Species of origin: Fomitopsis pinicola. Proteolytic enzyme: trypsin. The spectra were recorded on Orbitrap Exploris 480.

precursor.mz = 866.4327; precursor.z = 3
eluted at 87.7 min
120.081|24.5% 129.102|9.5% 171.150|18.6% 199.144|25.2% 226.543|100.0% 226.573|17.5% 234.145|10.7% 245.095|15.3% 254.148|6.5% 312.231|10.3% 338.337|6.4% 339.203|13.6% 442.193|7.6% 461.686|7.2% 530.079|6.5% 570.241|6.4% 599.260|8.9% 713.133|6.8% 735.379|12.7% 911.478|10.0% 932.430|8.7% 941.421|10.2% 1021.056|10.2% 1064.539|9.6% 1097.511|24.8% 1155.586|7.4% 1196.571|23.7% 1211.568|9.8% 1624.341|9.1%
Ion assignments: 234.145 y2 +SK, 599.260 y5 +SYD, 941.421 y8 +NLD, 1097.511 y10 +GV, 1196.571 y11 +V, 199.144 b2 +VV, 312.231 b3 +I, 911.478 b10, 1155.586 b12 +PM(+15.99), 129.102 y1-H2O, 171.150 a2, 442.193 internal PSADA, 120.081 imm F
Leading candidate: VVISAPSADAPM(+15.99)FVVGVNLDSYDSK
Confidence in the match: very likely
Precursor mass error: +1.2 ppm | Explained intensity: 44% | Protein: Glyceraldehyde-3-phosphate dehydrogenase (FOMPIDRAFT_1024445, S8FB90) | Protein positions: 118-142 | Observed mass: 2596.276 Da | Residues the ladder does not order: S4-A10, P11-M12, F13-V14, G16-V17, N18-D20, S21-D23, S24-K25